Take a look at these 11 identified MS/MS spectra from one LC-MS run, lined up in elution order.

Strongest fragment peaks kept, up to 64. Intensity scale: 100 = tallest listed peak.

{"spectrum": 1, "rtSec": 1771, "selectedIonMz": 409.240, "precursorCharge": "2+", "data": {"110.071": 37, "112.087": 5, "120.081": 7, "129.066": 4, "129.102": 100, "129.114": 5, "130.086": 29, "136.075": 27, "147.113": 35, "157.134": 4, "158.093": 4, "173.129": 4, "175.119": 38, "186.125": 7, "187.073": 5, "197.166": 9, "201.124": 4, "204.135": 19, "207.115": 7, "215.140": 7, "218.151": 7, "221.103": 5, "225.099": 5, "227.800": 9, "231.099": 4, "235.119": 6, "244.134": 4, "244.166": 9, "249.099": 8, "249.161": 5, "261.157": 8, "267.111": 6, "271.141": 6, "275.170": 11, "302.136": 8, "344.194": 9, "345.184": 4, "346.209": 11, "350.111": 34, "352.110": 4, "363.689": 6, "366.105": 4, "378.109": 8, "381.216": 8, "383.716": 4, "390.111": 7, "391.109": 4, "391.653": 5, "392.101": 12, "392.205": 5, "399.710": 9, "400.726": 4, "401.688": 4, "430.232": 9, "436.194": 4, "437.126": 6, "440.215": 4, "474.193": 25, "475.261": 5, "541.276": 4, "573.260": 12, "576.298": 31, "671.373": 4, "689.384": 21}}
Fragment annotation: 147.113: y1 +K, 204.135: y2 +G, 275.170: y3 +A, 346.209: y4 +A, 576.298: y6 +TE, 689.384: y7 +L, 671.373: b7, 129.102: y1-H2O, 130.086: y1-NH3, 186.125: y2-H2O, 400.726: precursor-NH3^2, 302.136: int(TEA)
Ranked matches:
1. KLTEAAGK (confident, 98%)

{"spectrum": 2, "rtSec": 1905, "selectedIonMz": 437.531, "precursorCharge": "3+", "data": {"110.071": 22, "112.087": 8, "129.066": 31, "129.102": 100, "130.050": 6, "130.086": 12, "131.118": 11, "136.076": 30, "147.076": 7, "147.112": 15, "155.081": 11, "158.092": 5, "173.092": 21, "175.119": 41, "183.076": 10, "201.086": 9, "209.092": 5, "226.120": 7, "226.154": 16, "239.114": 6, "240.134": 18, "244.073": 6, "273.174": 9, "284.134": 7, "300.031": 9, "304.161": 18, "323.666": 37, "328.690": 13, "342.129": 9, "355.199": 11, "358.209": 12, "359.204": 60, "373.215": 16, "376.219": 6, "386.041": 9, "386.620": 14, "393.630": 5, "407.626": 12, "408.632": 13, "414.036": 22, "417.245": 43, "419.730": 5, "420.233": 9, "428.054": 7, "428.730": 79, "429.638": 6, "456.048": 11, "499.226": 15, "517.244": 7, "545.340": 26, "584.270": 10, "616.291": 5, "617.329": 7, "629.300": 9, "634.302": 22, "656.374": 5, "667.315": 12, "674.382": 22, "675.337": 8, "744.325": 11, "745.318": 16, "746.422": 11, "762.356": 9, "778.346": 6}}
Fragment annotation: 147.076: y1 +Q, 284.134: y2 +H, 667.315: y6, 129.066: y1-H2O, 130.050: y1-NH3, 778.346: y7-H2O, 110.071: H immonium
Ranked matches:
1. EC[Carbamidomethyl]PKEPGQTHQ (fairly confident, 90%)

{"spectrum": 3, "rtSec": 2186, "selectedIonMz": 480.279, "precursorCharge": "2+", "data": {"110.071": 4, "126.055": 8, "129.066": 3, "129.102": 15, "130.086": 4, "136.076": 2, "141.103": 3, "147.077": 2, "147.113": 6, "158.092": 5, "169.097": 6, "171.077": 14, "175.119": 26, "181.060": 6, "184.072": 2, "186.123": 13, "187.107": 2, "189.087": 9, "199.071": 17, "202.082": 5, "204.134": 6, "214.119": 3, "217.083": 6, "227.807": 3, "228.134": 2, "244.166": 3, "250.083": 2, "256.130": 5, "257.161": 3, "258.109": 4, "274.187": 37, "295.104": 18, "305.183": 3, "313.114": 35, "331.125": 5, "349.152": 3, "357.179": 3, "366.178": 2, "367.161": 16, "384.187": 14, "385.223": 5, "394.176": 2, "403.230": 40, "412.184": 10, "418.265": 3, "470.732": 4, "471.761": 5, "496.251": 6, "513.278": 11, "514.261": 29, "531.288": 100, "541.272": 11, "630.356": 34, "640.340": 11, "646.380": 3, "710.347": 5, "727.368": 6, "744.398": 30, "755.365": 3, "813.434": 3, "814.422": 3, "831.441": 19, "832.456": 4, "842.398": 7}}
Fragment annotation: 147.113: y1 +K, 204.134: y2 +G, 305.183: y3 +T, 418.265: y4 +L, 646.380: y6 +VE, 186.123: b2 +KG, 129.102: y1-H2O, 130.086: y1-NH3, 187.107: y2-NH3, 814.422: y8-NH3, 169.097: b2-NH3, 471.761: precursor-NH3^2
Ranked matches:
1. KGQVELTGK (fairly confident, 90%)
Another precursor seems to contribute: ESNVQEVR/2 at m/z 480.74, with 175.119: y1, 217.083: b2, 274.187: y2, 331.125: b3, 403.230: y3, 531.288: y4, 630.356: y5, 744.398: y6

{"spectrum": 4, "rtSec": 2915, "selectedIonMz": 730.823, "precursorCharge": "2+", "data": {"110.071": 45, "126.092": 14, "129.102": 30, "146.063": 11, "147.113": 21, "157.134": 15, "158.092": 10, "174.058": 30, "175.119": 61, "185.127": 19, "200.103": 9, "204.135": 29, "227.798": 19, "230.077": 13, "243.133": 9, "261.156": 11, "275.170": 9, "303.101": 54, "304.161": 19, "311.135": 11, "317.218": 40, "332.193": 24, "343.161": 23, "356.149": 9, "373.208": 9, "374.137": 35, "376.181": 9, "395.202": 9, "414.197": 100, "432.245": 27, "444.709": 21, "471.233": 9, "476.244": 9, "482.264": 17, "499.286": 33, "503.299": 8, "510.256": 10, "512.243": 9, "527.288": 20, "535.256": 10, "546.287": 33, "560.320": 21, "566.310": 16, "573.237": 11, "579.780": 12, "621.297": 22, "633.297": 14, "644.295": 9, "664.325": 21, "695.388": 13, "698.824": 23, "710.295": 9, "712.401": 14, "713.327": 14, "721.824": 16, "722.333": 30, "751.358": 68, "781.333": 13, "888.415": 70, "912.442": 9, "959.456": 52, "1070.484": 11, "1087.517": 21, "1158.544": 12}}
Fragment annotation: 175.119: y1 +R, 304.161: y2 +E, 476.244: y4 +AT, 664.325: y6 +ST, 751.358: y7 +S, 376.181: y7^2, 888.415: y8 +H, 444.709: y8^2, 959.456: y9 +A, 1087.517: y10 +Q, 1158.544: y11 +A, 579.780: y11^2, 644.295: y12^2 +E, 174.058: b1 +[Acetyl]-M, 303.101: b2 +E, 374.137: b3 +A, 573.237: b5 +QA, 710.295: b6 +H, 158.092: y1-NH3, 471.233: y9-H2O^2, 1070.484: y10-NH3, 535.256: y10-H2O^2, 146.063: a1, 721.824: precursor-H2O^2, 200.103: int(AQ), 110.071: H immonium
Ranked matches:
1. [Acetyl]-MEAQAHSSTATER (confident, 99%)

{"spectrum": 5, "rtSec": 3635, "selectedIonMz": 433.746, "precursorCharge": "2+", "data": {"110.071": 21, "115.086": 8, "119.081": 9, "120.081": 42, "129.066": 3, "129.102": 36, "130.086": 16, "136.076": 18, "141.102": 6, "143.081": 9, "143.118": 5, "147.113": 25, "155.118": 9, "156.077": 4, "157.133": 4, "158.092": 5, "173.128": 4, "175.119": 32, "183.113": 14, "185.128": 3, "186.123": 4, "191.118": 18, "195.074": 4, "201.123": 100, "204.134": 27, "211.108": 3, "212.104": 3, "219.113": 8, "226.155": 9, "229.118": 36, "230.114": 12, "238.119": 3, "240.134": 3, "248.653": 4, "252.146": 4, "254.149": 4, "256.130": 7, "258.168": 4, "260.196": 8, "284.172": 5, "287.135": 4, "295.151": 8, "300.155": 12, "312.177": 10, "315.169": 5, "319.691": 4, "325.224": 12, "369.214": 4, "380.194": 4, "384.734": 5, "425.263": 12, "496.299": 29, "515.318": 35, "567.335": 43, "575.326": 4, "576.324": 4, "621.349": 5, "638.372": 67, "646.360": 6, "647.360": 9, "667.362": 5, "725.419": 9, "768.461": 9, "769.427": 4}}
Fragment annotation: 175.119: y1 +R, 312.177: y2 +H, 425.263: y3 +I, 496.299: y4 +A, 248.653: y4^2, 567.335: y5 +A, 284.172: y5^2, 638.372: y6 +A, 319.691: y6^2, 229.118: b2 +DL, 300.155: b3 +A, 158.092: y1-NH3, 295.151: y2-NH3, 621.349: y6-NH3, 211.108: b2-H2O, 201.123: a2, 115.086: int(AA-CO), 143.081: int(AA), 157.133: int(LA-CO), 185.128: int(LA), 110.071: H immonium
Ranked matches:
1. DLAAAIHR (confident, 99%)

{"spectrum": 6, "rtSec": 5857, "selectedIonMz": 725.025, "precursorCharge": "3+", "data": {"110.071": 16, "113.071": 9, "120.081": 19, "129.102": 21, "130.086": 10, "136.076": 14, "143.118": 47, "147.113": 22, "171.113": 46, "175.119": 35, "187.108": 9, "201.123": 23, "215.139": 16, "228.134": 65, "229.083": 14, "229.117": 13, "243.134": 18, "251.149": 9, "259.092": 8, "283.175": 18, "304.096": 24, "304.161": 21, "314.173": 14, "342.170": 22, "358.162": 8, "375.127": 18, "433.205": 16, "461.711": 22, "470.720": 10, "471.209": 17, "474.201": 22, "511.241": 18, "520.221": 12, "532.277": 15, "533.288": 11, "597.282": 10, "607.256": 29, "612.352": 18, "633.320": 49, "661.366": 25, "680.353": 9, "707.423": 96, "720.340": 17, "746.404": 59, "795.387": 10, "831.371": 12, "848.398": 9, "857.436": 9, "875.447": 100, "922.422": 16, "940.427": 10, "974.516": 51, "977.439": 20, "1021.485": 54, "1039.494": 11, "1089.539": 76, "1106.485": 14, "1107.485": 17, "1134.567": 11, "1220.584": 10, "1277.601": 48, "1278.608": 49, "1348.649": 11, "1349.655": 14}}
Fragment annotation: 147.113: y1 +K, 533.288: y5, 680.353: y6 +F, 795.387: y7 +D, 1021.485: y9 +PE, 511.241: y9^2, 1134.567: y10 +I, 251.149: b2 +IH, 597.282: b5 +C[Carbamidomethyl]SV, 940.427: b8 +QNT, 470.720: b8^2, 1039.494: b9 +V, 129.102: y1-H2O, 130.086: y1-NH3, 922.422: b8-H2O, 461.711: b8-H2O^2, 110.071: H immonium, 120.081: F immonium
Ranked matches:
1. IHC[Carbamidomethyl]SVQNTVIPEDFSIADK (confident, 99%)
Another precursor seems to contribute: VAGMDVELTVEER/2 at m/z 724.36, with 171.113: b2, 175.119: y1, 228.134: b3, 304.161: y2, 433.205: y3, 474.201: b5, 633.320: y5, 746.404: y6, 875.447: y7, 974.516: y8, 1089.539: y9, 1220.584: y10, 1277.601: y11

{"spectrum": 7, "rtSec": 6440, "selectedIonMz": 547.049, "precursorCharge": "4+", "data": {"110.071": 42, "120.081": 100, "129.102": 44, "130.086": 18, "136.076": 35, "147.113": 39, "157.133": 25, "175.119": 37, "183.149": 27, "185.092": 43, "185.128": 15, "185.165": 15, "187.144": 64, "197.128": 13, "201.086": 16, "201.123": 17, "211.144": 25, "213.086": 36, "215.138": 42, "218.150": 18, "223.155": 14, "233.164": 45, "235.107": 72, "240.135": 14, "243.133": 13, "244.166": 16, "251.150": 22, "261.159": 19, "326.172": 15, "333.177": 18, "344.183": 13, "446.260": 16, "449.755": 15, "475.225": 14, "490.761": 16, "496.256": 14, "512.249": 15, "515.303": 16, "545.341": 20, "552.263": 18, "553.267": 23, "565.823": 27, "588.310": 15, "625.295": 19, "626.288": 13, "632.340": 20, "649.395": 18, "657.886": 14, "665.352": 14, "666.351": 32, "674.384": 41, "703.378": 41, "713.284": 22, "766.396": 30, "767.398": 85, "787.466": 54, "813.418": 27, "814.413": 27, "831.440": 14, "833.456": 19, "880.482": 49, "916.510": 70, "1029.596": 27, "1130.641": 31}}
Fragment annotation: 175.119: y1 +R, 545.341: y4 +ELK, 674.384: y5 +E, 787.466: y6 +L, 916.510: y7 +E, 1029.596: y8 +L, 515.303: y8^2, 1130.641: y9 +T, 565.823: y9^2, 657.886: y11^2 +AI, 449.755: y7-H2O^2, 240.135: b2-H2O, 185.092: b3-NH3^2, 496.256: b4-H2O, 625.295: b5-H2O, 326.172: int(TLE-H2O), 344.183: int(TLE)
Ranked matches:
1. EKQQEVEAITLELEELKR (fairly confident, 90%)
Another precursor seems to contribute: DFQAWLDAK/2 at m/z 547.27, with 147.113: y1, 218.150: y2, 333.177: y3, 446.260: y4, 632.340: y5, 703.378: y6, 831.440: y7

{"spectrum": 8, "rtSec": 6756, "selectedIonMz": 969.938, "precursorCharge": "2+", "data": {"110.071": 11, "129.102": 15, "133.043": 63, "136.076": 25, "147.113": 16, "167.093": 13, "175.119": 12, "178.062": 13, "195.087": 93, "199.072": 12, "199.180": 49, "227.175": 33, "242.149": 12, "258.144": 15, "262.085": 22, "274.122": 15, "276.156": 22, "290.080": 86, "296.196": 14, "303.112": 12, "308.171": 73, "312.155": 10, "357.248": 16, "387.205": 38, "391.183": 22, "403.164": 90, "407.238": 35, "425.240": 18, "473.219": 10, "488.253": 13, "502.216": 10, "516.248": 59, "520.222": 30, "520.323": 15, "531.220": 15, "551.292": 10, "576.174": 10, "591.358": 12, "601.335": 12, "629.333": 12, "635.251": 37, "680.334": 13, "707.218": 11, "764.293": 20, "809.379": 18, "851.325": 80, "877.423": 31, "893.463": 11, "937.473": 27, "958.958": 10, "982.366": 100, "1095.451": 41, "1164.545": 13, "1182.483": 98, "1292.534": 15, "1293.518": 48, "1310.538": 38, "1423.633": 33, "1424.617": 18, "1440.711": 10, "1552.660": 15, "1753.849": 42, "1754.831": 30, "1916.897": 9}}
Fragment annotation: 147.113: y1 +K, 276.156: y2 +E, 391.183: y3 +D, 520.222: y4 +E, 635.251: y5 +D, 764.293: y6 +E, 851.325: y7 +S, 982.366: y8 +M, 1095.451: y9 +I, 1182.483: y10 +S, 1310.538: y11 +Q, 1423.633: y12 +L, 1552.660: y13 +E, 227.175: b2 +LL, 387.205: b3 +C[Carbamidomethyl], 516.248: b4 +E, 629.333: b5 +L, 129.102: y1-H2O, 258.144: y2-H2O, 502.216: y4-H2O, 1292.534: y11-H2O, 1293.518: y11-NH3, 199.180: a2, 488.253: a4, 601.335: a5, 242.149: int(LQ), 262.085: int(C[Carbamidomethyl]E-CO), 274.122: int(LC[Carbamidomethyl]), 290.080: int(C[Carbamidomethyl]E), 403.164: int(LC[Carbamidomethyl]E), 531.220: int(C[Carbamidomethyl]ELQ), 133.043: C(cam) immonium
Ranked matches:
1. LLC[Carbamidomethyl]ELQSIMSEDEDEK (confident, 99%)
Another precursor seems to contribute: GHIVLAGMNVYPSEFENIKEEYNVR/3 at m/z 970.15, with 175.119: y1, 195.087: b2, 308.171: b3, 407.238: b4, 520.323: b5, 551.292: y4, 591.358: b6, 680.334: y5, 809.379: y6, 893.463: b9, 937.473: y7, 1440.711: y11, 1916.897: y15

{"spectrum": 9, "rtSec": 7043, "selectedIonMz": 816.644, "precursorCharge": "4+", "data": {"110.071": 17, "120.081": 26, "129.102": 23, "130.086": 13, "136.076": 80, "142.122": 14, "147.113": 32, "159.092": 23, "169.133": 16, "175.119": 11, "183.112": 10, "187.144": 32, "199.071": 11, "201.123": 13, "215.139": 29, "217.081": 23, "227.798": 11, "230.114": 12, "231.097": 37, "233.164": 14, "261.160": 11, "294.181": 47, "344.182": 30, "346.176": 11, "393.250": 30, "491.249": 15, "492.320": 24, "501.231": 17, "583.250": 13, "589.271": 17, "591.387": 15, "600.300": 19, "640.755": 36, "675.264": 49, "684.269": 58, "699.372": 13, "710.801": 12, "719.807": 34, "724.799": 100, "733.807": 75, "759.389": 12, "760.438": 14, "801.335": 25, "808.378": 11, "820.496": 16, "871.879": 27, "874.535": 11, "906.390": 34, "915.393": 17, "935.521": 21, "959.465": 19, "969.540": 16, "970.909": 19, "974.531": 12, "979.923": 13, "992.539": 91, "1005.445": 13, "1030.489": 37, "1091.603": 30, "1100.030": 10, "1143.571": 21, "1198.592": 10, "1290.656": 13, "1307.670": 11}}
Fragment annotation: 147.113: y1 +K, 294.181: y2 +F, 393.250: y3 +V, 492.320: y4 +V, 591.387: y5 +V, 820.496: y7 +TQ, 935.521: y8 +D, 992.539: y9 +G, 1091.603: y10 +V, 1307.670: y12 +SE, 215.139: b2 +LT, 129.102: y1-H2O, 130.086: y1-NH3, 974.531: y9-H2O, 1290.656: y12-NH3, 187.144: a2, 110.071: H immonium, 120.081: F immonium, 136.076: Y immonium
Ranked matches:
1. LTPPVQEEMGHC[Carbamidomethyl]DSVYLSEVGDTQVVVFK (fairly confident, 90%)

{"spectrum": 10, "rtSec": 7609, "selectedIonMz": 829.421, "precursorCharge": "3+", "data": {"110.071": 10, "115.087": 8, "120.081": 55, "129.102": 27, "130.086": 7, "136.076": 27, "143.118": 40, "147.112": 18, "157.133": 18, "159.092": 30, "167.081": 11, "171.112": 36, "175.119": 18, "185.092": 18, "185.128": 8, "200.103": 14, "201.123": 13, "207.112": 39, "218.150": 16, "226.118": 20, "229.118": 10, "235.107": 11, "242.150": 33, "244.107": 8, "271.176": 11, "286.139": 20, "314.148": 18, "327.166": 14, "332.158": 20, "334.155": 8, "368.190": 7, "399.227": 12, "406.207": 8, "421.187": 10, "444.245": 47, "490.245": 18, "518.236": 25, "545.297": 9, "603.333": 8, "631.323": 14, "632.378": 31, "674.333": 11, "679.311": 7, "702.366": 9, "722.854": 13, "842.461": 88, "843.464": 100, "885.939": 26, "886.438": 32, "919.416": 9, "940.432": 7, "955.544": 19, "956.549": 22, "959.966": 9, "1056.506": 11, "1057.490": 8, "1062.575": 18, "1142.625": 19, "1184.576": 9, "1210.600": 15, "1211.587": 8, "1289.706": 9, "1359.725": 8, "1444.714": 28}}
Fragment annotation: 175.119: y1 +R, 226.118: y3^2 +FE, 1210.600: y9, 674.333: y10^2 +H, 1444.714: y11 +P, 722.854: y11^2, 885.939: y14^2 +PQT, 171.112: b2 +AV, 242.150: b3 +A, 143.118: a2, 286.139: int(AVD), 327.166: int(PQT), 399.227: int(AVDL), 110.071: H immonium, 120.081: F immonium, 886.438: y14^2 iso1
Ranked matches:
1. AVAVDLFPQTPHC[Carbamidomethyl]EMLILFER (fairly confident, 90%)

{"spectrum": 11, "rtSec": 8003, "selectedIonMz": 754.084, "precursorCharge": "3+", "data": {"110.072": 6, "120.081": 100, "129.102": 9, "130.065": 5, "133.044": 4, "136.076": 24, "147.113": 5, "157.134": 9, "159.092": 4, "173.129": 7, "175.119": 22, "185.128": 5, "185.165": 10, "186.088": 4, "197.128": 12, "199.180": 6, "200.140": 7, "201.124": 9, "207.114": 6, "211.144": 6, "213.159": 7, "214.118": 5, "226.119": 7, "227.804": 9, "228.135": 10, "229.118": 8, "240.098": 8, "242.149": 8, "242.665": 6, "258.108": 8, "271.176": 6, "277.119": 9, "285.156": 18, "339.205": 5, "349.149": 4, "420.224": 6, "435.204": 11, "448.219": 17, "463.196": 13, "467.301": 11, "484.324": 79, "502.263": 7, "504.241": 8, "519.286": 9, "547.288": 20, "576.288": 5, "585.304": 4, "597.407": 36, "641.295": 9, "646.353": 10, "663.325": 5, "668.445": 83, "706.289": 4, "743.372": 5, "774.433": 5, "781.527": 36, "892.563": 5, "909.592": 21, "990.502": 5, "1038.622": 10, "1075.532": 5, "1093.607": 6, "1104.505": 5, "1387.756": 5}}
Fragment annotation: 175.119: y1 +R, 484.324: y4 +PVL, 242.665: y4^2, 597.407: y5 +L, 668.445: y6 +A, 781.527: y7 +L, 909.592: y8 +Q, 1038.622: y9 +E, 1387.756: y12 +DSF, 285.156: b3 +VGQ, 448.219: b4 +Y, 547.288: b5 +V, 646.353: b6 +V, 1075.532: b10, 271.176: y2-NH3, 467.301: y4-NH3, 892.563: y8-NH3, 743.372: b7-NH3, 129.102: a2, 420.224: a4, 157.134: int(LA-CO), 185.128: int(LA), 185.165: int(VL-CO), 186.088: int(GQ), 197.128: int(PV), 200.140: int(NL-CO), 201.124: int(LD-CO), 211.144: int(LP), 213.159: int(VL), 214.118: int(VN), 228.135: int(NL), 229.118: int(LD), 240.098: int(EQ-H2O), 242.149: int(QL), 258.108: int(EQ), 277.119: int(FE), 349.149: int(GQY), 120.081: F immonium, 136.076: Y immonium
Ranked matches:
1. VGQYVVNLDSFEQLALPVLR (confident, 99%)

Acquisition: Species of origin: Mus musculus. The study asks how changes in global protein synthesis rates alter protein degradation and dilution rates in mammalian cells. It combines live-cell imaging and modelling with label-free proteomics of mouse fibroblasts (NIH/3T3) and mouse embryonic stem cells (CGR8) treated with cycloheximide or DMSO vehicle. Cleavage enzyme: trypsin. Acquisition details: instrument Orbitrap Exploris 480, fragmentation HCD.